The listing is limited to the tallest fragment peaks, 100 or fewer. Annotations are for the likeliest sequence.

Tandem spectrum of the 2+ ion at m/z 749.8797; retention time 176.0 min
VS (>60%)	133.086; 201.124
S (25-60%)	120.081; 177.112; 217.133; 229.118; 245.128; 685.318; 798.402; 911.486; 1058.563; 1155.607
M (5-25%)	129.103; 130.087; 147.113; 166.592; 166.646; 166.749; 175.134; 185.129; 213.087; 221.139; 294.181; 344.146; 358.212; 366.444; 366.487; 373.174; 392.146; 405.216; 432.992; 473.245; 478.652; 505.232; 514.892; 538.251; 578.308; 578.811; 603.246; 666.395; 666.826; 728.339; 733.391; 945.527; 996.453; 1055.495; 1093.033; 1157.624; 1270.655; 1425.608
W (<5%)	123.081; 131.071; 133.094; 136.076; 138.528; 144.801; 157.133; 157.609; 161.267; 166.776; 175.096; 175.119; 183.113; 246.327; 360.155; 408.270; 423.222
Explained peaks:
  120.081 F immonium
  129.103 y1-H2O
  130.087 y1-NH3
  147.113 y1
  201.124 a2
  213.087 int. DP
  217.133 int. PF-CO
  229.118 b2
  245.128 int. PF
  294.181 y2
  344.146 b3
  358.212 int. PFL
  360.155 int. DPF
  392.146 int. FDE
  405.216 y3-H2O
  423.222 y3
  505.232 int. LFDE
  538.251 y4
  578.308 y9++
  578.811 y9++ isotope
  685.318 y5
  733.391 int. PFLLFD
  798.402 y6
  911.486 y7
  1058.563 y8
  1155.607 y9
Leading candidate: N(+0.98)LDPFLLFDEFK (confident, 99%)
Mass error: +3.8 ppm; Matched intensity: 63%; Cleavages seen: 10 of 11; Species: Homo sapiens; Observed mass: 1497.745 Da

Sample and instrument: The material is from Homo sapiens. Digestion enzyme: trypsin. The spectra were recorded with HCD fragmentation.